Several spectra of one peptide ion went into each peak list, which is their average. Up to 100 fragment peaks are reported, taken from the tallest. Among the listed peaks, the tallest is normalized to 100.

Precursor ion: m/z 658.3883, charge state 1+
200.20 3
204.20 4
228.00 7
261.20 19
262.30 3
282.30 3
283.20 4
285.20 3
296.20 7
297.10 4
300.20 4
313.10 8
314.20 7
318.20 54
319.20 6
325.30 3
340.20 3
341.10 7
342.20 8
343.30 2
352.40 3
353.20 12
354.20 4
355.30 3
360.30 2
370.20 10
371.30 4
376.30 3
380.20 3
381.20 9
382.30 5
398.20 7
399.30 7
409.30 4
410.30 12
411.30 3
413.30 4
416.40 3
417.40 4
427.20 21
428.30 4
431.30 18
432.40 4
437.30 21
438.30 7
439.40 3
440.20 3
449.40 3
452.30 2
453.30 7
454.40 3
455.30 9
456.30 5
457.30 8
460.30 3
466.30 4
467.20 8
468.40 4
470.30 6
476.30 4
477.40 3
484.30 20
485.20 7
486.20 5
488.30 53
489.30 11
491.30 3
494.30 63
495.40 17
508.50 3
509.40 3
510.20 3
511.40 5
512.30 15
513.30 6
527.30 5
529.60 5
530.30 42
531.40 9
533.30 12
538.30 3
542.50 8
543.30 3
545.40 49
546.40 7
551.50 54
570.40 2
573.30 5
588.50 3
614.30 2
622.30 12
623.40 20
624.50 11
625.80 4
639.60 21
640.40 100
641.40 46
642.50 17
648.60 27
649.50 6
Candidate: LGGLGGGK
Match probability: 99%
PTMs: none | Calculated monoisotopic mass: 657.3810 Da | Share of listed intensity explained: 43%
Annotated peaks:
261.20: y3
318.20: y4
431.30: y5
432.40: y5+i
437.30: b6-H2O
438.30: b6-H2O+i
455.30: b6
484.30: a7
488.30: y6
489.30: y6+i
494.30: b7-H2O
495.40: b7-H2O+i
512.30: b7
513.30: b7+i
545.40: y7
546.40: y7+i
640.40: precursor-H2O

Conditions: Sample source (organism): Escherichia coli. Fragment ions were generated by CID. Low-resolution MS/MS; allow 0.5 m/z on fragment masses.